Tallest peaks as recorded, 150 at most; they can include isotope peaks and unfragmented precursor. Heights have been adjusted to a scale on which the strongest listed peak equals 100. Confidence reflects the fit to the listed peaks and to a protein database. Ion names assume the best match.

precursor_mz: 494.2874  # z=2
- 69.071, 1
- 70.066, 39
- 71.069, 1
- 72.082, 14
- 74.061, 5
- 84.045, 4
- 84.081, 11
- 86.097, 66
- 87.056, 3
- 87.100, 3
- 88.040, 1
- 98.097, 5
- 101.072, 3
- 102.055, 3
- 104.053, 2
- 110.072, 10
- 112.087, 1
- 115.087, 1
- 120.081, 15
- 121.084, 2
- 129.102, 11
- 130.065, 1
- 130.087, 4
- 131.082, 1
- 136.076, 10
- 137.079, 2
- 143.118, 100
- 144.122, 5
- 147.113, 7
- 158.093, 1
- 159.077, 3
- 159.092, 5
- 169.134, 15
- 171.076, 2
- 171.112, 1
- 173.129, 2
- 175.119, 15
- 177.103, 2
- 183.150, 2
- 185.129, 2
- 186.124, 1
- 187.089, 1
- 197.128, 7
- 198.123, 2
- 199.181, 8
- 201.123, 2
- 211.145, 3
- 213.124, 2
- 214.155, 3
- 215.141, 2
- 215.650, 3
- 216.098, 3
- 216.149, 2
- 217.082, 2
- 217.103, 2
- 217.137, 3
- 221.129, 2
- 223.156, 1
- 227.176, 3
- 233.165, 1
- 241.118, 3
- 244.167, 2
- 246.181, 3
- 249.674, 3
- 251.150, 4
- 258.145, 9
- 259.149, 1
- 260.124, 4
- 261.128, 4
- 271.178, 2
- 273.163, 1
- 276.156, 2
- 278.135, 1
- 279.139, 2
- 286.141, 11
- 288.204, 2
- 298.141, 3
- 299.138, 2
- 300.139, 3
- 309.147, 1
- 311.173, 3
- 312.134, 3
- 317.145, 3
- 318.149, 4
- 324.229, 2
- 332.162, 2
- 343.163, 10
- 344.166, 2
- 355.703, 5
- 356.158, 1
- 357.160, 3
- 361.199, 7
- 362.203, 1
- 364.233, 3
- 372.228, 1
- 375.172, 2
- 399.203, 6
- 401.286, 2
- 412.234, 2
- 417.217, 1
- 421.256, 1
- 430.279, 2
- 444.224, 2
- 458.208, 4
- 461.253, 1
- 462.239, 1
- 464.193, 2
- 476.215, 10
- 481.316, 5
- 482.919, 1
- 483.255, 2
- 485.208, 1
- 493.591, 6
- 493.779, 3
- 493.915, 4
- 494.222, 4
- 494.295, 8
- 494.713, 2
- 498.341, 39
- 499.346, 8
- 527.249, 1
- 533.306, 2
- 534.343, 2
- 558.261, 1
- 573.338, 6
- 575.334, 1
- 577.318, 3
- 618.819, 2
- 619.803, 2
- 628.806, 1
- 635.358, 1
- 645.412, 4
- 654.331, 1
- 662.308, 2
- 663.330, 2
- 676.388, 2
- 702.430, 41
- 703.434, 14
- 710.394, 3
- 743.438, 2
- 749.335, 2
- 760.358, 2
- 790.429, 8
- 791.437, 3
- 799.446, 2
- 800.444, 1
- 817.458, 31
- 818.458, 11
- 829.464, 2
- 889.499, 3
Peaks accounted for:
175.12,y1
288.20,y2
401.29,y3
498.34,y4
249.67,y4²⁺
645.41,y5
702.43,y6
817.46,y7
171.11,b1
286.14,b2
343.16,b3
158.09,y1-NH3
271.18,y2-NH3
481.32,y4-NH3
799.45,y7-H2O
143.12,a1
258.15,a2
183.15,internal PL-CO
199.18,internal LL-CO
211.15,internal PL
227.18,internal LL
324.23,internal PLL
70.07,imm P
86.10,imm L/I
88.04,imm D
112.09,imm R-NH3
120.08,imm F
71.07,imm P iso1
87.10,imm L/I iso1
121.08,imm F iso1
144.12,a1 iso1
259.15,a2 iso1
344.17,b3 iso1
499.35,y4 iso1
703.43,y6 iso1
800.44,y7-H2O iso1
818.46,y7 iso1
Possible sequences: {"(+57.02)-LDGFPLLR": "90%"}
Calculated mass: 986.5549 Da
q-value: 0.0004
Organism: Homo sapiens
Measured neutral mass: 986.560 Da

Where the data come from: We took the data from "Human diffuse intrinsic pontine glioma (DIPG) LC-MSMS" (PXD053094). This sample is of Homo sapiens origin. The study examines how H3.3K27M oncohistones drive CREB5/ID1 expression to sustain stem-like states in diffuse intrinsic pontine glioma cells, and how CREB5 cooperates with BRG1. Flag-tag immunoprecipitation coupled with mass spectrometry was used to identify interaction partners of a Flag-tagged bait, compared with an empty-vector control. The sample: material: anti-Flag immunoprecipitate from whole-cell lysate; extract: Flag affinity pull-down, SDS-PAGE gel bands. The proteins had been digested by trypsin. Note that the data were acquired on Q Exactive HF with HCD fragmentation.